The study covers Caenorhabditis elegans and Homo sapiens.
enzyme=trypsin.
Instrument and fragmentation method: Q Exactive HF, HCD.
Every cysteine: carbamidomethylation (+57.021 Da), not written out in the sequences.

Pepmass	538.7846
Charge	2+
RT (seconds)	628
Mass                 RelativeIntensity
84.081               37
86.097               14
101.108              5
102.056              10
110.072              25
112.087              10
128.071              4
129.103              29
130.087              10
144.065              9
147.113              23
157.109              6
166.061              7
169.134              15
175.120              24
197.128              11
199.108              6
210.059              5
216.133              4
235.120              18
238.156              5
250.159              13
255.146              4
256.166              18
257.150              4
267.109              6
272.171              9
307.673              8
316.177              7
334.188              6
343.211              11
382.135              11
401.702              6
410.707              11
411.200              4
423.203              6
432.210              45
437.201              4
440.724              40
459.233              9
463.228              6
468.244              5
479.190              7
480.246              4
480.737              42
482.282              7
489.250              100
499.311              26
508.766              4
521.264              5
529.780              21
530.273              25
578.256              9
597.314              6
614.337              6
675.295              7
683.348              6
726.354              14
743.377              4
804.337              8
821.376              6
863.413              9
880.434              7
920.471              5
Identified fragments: 175.12 is y1 +R, 272.17 is y2 +P, 343.21 is y3 +A, 499.31 is y4 +R, 250.16 is y4^2, 614.34 is y5 +D, 307.67 is y5^2, 743.38 is y6 +E, 880.43 is y7 +H, 440.72 is y7^2, 489.25 is y8^2 +P, 197.13 is b2 +VP, 334.19 is b3 +H, 463.23 is b4 +E, 578.26 is b5 +D, 157.11 is y1-H2O, 255.15 is y2-NH3, 482.28 is y4-NH3, 597.31 is y5-NH3, 726.35 is y6-NH3, 863.41 is y7-NH3, 432.21 is y7-NH3^2, 480.25 is y8-H2O^2, 480.74 is y8-NH3^2, 316.18 is b3-H2O, 169.13 is a2, 529.78 is precursor-H2O^2, 530.27 is precursor-NH3^2, 235.12 is int(PH), 267.11 is int(HE), 382.14 is int(HED), 479.19 is int(PHED), 102.06 is E immonium, 110.07 is H immonium, 112.09 is R-NH3 immonium
Assignment: VPHEDRAPR
Match confidence: 0.99
Not ruled out: none found
Formula: C45H73N17O14
Calculated mass: 1075.5523 Da
Backbone bonds with an ion: 8 of 8
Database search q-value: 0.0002
Protein: Plectin/eS10 N-terminal domain-containing protein (rps-10, O01869)